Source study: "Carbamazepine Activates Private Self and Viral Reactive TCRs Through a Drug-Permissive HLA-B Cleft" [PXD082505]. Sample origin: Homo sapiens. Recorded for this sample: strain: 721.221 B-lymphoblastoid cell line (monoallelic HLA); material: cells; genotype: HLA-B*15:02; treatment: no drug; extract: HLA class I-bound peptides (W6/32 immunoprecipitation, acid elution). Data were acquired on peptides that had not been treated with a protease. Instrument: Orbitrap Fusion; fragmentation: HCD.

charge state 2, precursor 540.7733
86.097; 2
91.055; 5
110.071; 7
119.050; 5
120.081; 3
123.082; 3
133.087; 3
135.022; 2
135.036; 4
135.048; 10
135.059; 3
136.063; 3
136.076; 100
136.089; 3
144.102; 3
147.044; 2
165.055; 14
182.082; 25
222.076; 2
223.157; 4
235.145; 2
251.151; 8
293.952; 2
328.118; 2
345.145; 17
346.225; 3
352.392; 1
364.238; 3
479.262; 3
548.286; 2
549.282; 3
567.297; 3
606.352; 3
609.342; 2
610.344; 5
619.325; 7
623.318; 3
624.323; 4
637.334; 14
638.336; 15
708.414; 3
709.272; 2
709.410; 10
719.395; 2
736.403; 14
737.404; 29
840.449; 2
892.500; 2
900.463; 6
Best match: HLLDSAVYY
Assignment confidence: 99%
Modifications: none
Theoretical neutral mass: 1079.5288 Da
Mass error: +3.0 ppm
Matched intensity: 57%
Bonds covered: 6 of 8
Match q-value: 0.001
Protein match: Guanine nucleotide-binding protein subunit alpha-15 (GNA15, P30679)
Position in protein: 155-163
Precursor neutral mass: 1079.532 Da
Residues the ladder does not order: H1-L2, S5-A6
Fragment ions: 136.08 imm Y | 182.08 y_1+ | 345.15 y_2+ | 637.33 b_6+ | 736.40 b_7+ | 251.15 b_2+ | 110.07 imm H | 619.33 b_6-H2O+ | 223.16 a_2+ | 364.24 b_3+ | 479.26 b_4+ | 346.23 b_3-H2O+ | 86.10 imm L/I | 609.34 a_6+ | 548.29 b_5-H2O+